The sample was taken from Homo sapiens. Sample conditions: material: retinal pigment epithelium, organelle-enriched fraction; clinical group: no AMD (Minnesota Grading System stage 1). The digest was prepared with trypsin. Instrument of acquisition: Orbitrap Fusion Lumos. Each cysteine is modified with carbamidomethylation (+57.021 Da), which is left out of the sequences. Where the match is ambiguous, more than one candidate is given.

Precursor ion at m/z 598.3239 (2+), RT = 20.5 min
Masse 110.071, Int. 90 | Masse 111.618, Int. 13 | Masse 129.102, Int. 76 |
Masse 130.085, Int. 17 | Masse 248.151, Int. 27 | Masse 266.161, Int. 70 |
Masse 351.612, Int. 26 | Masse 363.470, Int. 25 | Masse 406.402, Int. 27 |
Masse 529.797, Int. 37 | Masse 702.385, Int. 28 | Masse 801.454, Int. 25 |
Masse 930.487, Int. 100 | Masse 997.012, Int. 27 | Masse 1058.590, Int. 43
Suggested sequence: HKEVEAAQGVK
Assignment confidence: 0.90
PTMs: none
Monoisotopic mass: 1194.6357 Da
Error: -2.0 ppm
Matched intensity: 81%
From protein: Eukaryotic translation initiation factor 5B (EIF5B, O60841)
Residues: 922-932
Stretches of unproven order: E5-K11
What each peak is: Imm-H 110.071; y1-H2O 129.102; y1-NH3 130.085; b2-H2O 248.151; b2 266.161; y10^2+ 529.797; y7 702.385; y8 801.454; y9 930.487; y10 1058.590